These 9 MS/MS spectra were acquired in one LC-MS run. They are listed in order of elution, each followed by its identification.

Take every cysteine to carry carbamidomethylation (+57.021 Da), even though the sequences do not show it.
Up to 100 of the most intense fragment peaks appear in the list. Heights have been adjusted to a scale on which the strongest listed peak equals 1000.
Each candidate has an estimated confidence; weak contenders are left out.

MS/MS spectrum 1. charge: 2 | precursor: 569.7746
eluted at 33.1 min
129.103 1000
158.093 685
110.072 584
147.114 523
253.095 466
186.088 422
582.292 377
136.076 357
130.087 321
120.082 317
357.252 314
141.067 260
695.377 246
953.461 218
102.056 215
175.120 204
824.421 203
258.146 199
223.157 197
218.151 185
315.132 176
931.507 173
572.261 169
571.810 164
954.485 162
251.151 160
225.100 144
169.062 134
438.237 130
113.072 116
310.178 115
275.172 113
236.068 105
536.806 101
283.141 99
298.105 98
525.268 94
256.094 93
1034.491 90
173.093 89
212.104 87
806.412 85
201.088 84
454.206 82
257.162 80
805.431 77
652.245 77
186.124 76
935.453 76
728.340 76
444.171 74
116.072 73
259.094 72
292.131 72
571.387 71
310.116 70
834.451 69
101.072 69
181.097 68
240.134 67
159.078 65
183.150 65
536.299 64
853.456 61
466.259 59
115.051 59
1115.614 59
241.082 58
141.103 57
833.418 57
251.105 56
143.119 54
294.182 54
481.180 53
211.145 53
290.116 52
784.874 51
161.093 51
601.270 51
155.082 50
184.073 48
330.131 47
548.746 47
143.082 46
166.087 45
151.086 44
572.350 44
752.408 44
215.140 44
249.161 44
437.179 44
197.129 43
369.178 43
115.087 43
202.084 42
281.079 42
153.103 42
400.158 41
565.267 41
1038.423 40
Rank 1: NAEELGSYQK
ID confidence: 99%
Peak identities: 101.072 immonium Q | 102.056 immonium E | 129.103 y1-H2O | 130.087 y1-NH3 | 136.076 immonium Y | 147.114 y1 | 158.093 a2 | 169.062 b2-NH3 | 186.088 b2 | 257.162 y2-H2O | 258.146 y2-NH3 | 275.172 y2 | 298.105 b3-NH3 | 315.132 b3 | 330.131 internal-AEE | 438.237 y3 | 444.171 b4 | 525.268 y4 | 565.267 y5-NH3 | 582.292 y5 | 695.377 y6 | 806.412 y7-H2O | 824.421 y7 | 935.453 y8-H2O | 953.461 y8

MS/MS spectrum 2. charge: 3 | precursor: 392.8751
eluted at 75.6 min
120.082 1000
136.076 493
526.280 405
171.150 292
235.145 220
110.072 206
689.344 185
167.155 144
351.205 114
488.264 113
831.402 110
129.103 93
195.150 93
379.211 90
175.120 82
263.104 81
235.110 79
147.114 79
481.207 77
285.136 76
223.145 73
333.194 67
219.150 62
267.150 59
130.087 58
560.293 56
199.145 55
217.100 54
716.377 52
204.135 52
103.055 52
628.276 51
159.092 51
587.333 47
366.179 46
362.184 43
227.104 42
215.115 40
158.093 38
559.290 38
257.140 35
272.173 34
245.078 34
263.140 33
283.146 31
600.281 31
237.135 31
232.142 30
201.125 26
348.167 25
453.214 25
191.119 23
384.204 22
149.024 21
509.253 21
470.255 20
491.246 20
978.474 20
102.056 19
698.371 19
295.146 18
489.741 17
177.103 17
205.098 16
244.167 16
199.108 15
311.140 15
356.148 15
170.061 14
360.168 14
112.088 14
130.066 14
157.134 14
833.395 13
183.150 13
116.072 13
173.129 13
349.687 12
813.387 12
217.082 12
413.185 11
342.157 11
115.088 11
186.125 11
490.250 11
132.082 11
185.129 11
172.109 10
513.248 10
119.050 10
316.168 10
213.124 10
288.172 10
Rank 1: VVFDEVHFGK
ID confidence: 99%
Peak identities: 102.056 immonium E | 110.072 immonium H | 120.082 immonium F | 129.103 y1-H2O | 130.087 y1-NH3 | 147.114 y1 | 171.150 a2 | 177.103 internal-FG-CO | 186.125 y2-H2O | 199.145 b2 | 204.135 y2 | 205.098 internal-FG | 217.082 internal-DE-CO | 235.110 internal-FD-CO | 237.135 internal-VH | 245.078 internal-DE | 257.140 internal-HF-CO | 263.104 internal-FD | 285.136 internal-HF | 333.194 y3-H2O | 342.157 internal-HFG | 348.167 internal-EVH-H2O | 349.687 y6-H2O++ | 351.205 y3 | 366.179 internal-EVH | 384.204 internal-VHF | 470.255 y4-H2O | 481.207 internal-DEVH | 488.264 y4 | 489.741 y8++ | 513.248 internal-EVHF | 587.333 y5 | 698.371 y6-H2O | 716.377 y6 | 813.387 y7-H2O | 831.402 y7 | 978.474 y8

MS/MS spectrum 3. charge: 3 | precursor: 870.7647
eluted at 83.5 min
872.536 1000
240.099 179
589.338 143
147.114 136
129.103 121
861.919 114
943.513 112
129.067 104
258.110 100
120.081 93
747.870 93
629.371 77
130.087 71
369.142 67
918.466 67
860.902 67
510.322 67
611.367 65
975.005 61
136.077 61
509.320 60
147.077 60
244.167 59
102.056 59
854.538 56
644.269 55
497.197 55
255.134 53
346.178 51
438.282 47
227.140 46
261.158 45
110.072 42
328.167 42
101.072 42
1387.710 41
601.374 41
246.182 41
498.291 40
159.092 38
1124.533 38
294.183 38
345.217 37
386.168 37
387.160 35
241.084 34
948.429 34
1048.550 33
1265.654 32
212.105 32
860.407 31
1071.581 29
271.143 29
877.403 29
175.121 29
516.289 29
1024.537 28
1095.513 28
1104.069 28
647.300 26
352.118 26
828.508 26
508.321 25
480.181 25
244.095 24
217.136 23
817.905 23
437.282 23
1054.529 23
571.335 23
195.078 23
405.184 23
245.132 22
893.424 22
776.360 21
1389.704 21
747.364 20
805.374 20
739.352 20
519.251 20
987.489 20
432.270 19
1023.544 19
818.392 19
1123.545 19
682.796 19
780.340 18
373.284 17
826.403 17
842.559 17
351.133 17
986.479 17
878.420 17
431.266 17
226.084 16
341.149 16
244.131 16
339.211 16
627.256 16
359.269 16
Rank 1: EQEQFLLAQEEGHQPTQEELVK
ID confidence: 99%
Peak identities: 101.072 immonium Q | 102.056 a1 | 110.072 immonium H | 120.081 immonium F | 129.103 y1-H2O | 130.087 y1-NH3 | 147.114 y1 | 240.099 b2-H2O | 241.084 b2-NH3 | 246.182 y2 | 258.110 b2 | 359.269 y3 | 369.142 b3-H2O | 386.168 internal-QEQ | 497.197 b4-H2O | 644.269 b5-H2O | 826.403 y14++ | 861.919 y15++ | 918.466 y16++ | 943.513 y8 | 975.005 y17++ | 1048.550 y18++ | 1071.581 y9 | 1265.654 y11

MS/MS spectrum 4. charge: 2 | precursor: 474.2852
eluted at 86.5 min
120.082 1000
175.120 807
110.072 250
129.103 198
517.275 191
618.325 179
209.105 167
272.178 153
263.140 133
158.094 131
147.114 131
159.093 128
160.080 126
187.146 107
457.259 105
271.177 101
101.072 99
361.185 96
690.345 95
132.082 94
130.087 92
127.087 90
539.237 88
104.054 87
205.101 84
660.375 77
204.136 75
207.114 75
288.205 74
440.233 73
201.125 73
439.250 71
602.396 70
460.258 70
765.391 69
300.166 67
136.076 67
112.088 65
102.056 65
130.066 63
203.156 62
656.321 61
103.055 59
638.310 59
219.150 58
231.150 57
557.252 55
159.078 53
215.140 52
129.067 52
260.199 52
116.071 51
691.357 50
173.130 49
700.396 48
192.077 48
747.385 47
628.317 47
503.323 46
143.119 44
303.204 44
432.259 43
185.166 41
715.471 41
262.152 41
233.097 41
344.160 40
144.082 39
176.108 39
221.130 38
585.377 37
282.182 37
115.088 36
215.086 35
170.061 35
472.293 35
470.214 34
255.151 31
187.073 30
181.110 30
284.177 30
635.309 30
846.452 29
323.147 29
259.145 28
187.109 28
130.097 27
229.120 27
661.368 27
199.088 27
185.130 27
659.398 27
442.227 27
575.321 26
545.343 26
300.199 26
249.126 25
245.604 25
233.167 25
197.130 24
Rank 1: MTIVSLVGK
ID confidence: 90%
Peak identities: 104.054 immonium M | 129.103 y1-H2O | 130.087 y1-NH3 | 147.114 y1 | 187.109 y2-NH3 | 204.136 y2 | 205.101 a2 | 215.086 b2-H2O | 233.097 b2 | 303.204 y3 | 503.323 y5 | 602.396 y6 | 715.471 y7

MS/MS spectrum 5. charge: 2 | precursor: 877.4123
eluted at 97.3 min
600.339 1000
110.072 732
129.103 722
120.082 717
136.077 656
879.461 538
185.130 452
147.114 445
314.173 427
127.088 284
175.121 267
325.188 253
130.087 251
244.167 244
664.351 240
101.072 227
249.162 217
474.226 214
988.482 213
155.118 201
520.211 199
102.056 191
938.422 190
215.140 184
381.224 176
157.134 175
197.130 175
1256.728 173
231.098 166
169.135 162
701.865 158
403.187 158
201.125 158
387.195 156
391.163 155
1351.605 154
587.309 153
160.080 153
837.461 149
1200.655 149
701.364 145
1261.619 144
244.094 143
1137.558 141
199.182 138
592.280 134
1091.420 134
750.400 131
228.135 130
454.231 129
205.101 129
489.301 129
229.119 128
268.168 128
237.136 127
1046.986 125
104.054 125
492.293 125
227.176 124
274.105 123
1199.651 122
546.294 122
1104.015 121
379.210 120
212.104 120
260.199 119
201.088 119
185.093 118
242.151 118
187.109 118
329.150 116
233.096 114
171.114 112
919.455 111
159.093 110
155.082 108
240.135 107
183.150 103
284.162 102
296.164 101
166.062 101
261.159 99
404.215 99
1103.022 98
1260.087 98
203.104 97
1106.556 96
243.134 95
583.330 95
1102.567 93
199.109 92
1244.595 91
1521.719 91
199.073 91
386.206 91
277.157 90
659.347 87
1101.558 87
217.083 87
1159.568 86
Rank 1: MTTGDFIEDSLYHPK
ID confidence: 99%
Peak identities: 102.056 immonium E | 104.054 immonium M | 110.072 immonium H | 120.082 immonium F | 129.103 y1-H2O | 130.087 y1-NH3 | 136.077 immonium Y | 147.114 y1 | 205.101 a2 | 233.096 b2 | 244.167 y2 | 274.105 internal-TGD | 381.224 y3 | 391.163 b4 | 988.482 y8 | 1101.558 y9 | 1102.567 y9 isotope | 1521.719 y13

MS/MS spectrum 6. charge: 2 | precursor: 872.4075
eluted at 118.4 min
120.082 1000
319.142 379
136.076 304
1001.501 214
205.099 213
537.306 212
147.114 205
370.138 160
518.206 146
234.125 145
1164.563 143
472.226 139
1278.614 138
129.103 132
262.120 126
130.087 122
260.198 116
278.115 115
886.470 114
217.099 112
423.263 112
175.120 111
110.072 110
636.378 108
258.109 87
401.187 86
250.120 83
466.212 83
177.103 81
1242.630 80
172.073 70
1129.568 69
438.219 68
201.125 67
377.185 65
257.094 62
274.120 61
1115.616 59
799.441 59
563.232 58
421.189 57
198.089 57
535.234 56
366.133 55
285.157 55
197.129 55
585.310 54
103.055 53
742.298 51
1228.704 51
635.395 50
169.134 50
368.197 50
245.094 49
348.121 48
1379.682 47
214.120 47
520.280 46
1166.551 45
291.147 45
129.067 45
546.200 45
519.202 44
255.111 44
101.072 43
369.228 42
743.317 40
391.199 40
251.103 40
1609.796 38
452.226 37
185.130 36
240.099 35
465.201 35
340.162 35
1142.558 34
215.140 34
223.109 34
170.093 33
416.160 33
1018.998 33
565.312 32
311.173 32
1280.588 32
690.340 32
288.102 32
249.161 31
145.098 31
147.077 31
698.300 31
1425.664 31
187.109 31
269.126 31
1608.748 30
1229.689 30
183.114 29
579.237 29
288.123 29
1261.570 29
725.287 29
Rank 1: FGNFNYDSYVNYIK
ID confidence: 99%
Peak identities: 120.082 immonium F | 129.103 y1-H2O | 130.087 y1-NH3 | 136.076 immonium Y | 147.114 y1 | 172.073 internal-GN | 177.103 a2 | 205.099 b2 | 214.120 internal-VN | 223.109 internal-SY-CO | 234.125 internal-NF-CO | 250.120 internal-NY-CO | 251.103 internal-SY | 260.198 y2 | 262.120 internal-NF | 278.115 internal-NY | 291.147 a3 | 319.142 b3 | 348.121 internal-YDS-H2O | 366.133 internal-YDS | 377.185 internal-YVN | 391.199 internal-NYI | 423.263 y3 | 438.219 a4 | 465.201 internal-DSYV | 466.212 b4 | 520.280 y4-NH3 | 537.306 y4 | 563.232 b5-NH3 | 636.378 y5 | 743.317 b6 | 799.441 y6 | 886.470 y7 | 1001.501 y8 | 1164.563 y9 | 1278.614 y10

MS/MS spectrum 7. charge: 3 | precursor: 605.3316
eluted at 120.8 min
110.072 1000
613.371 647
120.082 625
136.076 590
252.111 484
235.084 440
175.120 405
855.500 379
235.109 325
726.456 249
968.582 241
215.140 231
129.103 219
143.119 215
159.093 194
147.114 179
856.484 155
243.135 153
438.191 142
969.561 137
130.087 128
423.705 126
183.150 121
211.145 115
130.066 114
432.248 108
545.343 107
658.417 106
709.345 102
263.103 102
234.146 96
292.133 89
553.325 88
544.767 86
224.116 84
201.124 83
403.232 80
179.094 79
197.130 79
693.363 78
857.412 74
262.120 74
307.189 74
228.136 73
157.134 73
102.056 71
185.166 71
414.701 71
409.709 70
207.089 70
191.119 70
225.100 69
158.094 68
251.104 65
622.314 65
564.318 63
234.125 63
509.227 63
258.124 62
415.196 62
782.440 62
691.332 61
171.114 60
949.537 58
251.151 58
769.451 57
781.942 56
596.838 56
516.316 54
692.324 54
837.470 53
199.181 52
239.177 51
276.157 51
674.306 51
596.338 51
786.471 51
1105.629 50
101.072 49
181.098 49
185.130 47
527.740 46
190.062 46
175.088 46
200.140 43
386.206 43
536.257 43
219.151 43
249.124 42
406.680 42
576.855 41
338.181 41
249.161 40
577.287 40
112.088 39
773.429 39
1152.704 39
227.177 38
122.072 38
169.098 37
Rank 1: NHWALSHLELPLLDR
ID confidence: 99%
Peak identities: 102.056 immonium E | 110.072 immonium H | 112.088 immonium R-NH3 | 157.134 internal-AL-CO | 158.094 y1-NH3 | 159.093 immonium W | 175.120 y1 | 183.150 internal-LP-CO | 185.130 internal-AL | 199.181 internal-LL-CO | 201.124 internal-LS | 207.089 internal-SH-H2O | 211.145 internal-LP | 215.140 internal-LE-CO | 224.116 a2 | 225.100 internal-SH | 227.177 internal-LL | 235.084 b2-NH3 | 243.135 internal-LE | 251.151 internal-HL | 252.111 b2 | 258.124 internal-WA | 307.189 y5++ | 338.181 internal-LSH | 386.206 y3-NH3 | 403.232 y3 | 414.701 b7-H2O++ | 415.196 b7-NH3++ | 423.705 b7++ | 438.191 b3 | 509.227 b4 | 516.316 y4 | 536.257 b9-NH3++ | 544.767 b9++ | 553.325 y9++ | 596.338 y5-NH3 | 596.838 y10++ | 613.371 y5 | 622.314 b5 | 691.332 b6-H2O | 692.324 b6-NH3 | 709.345 b6 | 726.456 y6 | 773.429 y13-NH3++ | 781.942 y13++ | 782.440 y13++ isotope | 855.500 y7 | 968.582 y8

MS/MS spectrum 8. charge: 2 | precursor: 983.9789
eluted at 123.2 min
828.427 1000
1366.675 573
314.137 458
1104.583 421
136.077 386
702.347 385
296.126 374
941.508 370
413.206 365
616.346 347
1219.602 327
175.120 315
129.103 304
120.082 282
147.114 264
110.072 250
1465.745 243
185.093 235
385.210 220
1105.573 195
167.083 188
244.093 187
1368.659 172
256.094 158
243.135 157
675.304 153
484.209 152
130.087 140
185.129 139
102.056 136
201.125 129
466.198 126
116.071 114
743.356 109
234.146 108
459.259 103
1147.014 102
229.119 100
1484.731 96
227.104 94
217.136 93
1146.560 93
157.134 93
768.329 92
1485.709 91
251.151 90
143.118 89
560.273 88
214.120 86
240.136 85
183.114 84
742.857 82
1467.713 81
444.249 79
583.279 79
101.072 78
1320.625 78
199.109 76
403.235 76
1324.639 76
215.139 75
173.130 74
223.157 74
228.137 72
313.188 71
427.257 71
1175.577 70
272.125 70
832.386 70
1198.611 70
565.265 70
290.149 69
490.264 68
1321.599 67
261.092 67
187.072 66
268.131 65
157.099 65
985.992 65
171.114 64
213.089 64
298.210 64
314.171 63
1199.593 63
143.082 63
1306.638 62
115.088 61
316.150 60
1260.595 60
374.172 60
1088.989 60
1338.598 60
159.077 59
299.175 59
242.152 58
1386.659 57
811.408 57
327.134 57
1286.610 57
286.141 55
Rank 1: STPSEVFDYLPDNVVER
ID confidence: 98%
Peak identities: 102.056 immonium E | 120.082 immonium F | 136.077 immonium Y | 175.120 y1 | 268.131 b3-H2O | 286.141 b3 | 296.126 internal-PSE-H2O | 313.188 internal-NVV | 314.137 internal-PSE | 327.134 internal-PDN | 403.235 y3 | 413.206 internal-PSEV | 484.209 b5-H2O | 560.273 internal-PSEVF | 583.279 b6-H2O | 616.346 y5 | 675.304 internal-PSEVFD | 811.408 y7-NH3 | 828.427 y7 | 941.508 y8 | 1104.583 y9 | 1219.602 y10 | 1366.675 y11 | 1465.745 y12

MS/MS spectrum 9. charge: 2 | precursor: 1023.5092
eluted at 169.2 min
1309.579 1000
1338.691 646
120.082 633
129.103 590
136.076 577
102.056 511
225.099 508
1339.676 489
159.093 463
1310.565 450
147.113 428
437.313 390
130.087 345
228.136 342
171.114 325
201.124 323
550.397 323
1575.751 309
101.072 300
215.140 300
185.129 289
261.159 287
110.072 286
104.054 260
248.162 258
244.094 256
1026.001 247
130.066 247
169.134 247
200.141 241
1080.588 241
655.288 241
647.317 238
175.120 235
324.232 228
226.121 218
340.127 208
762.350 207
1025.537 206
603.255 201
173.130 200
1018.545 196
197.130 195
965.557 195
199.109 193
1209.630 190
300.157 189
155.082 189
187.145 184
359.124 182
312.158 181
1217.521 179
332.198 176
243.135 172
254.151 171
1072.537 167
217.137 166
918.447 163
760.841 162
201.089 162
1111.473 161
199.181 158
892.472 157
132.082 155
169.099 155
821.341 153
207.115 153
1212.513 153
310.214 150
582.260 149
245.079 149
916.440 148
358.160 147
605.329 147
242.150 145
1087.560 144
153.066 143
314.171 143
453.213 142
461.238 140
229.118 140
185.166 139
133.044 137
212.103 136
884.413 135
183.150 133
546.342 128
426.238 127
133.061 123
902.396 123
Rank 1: SHDLETLYEEIENLVNK
ID confidence: 98%
Peak identities: 102.056 immonium E | 110.072 immonium H | 129.103 y1-H2O | 130.087 y1-NH3 | 136.076 immonium Y | 147.113 y1 | 225.099 b2 | 261.159 y2 | 340.127 b3 | 453.213 b4 | 582.260 b5 | 884.413 b15-H2O++ | 1087.560 y9 | 1217.521 b10

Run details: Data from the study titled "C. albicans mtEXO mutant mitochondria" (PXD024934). Organism(s): Candida albicans. Sample details: material: isolated mitochondria; extract: FASP trypsin digest. Digest: trypsin. Data were collected with HCD fragmentation on LTQ Orbitrap Elite.